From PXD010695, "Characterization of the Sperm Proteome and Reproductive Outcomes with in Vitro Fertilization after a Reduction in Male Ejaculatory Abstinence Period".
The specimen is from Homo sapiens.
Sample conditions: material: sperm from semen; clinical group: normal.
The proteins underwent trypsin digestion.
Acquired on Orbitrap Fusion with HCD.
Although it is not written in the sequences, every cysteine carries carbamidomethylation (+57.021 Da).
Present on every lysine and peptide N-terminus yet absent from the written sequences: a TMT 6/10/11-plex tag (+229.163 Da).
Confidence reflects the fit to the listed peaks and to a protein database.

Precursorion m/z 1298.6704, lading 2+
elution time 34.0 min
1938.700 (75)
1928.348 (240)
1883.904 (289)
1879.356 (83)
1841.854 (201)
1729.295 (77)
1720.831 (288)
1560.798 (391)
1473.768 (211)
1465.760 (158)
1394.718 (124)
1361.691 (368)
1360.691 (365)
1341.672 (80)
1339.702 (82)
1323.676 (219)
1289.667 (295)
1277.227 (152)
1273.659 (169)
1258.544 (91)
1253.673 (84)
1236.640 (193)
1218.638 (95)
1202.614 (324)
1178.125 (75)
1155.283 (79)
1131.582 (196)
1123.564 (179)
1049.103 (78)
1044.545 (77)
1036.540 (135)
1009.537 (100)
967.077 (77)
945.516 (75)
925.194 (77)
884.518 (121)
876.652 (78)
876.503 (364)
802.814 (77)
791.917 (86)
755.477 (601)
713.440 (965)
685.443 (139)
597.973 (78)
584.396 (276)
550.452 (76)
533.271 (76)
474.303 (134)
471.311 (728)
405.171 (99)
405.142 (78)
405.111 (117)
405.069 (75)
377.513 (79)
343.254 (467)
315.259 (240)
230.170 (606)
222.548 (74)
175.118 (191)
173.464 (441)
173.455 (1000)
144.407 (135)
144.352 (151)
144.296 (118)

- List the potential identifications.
  LQLEYCSLSAASCEPLASVLR (99%)

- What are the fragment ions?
  - 175.118: y1+
- 230.170: intact tag
- 315.259: a1+
- 343.254: b1+
- 471.311: b2+
- 474.303: y4+
- 584.396: b3+
- 685.443: a4+
- 713.440: b4+
- 755.477: y7+
- 876.503: b5+
- 884.518: y8+
- 1036.540: b6+
- 1044.545: y9+
- 1123.564: b7+
- 1131.582: y10+
- 1202.614: y11+
- 1218.638: b8-H2O+
- 1236.640: b8+
- 1273.659: y12+
- 1289.667: p-H2O++
- 1323.676: b9+
- 1360.691: y13+
- 1361.691: y13+ 13C
- 1394.718: b10+
- 1465.760: b11+
- 1473.768: y14+
- 1560.798: y15+
- 1720.831: y16+
- 1841.854: b14+
- 1883.904: y17+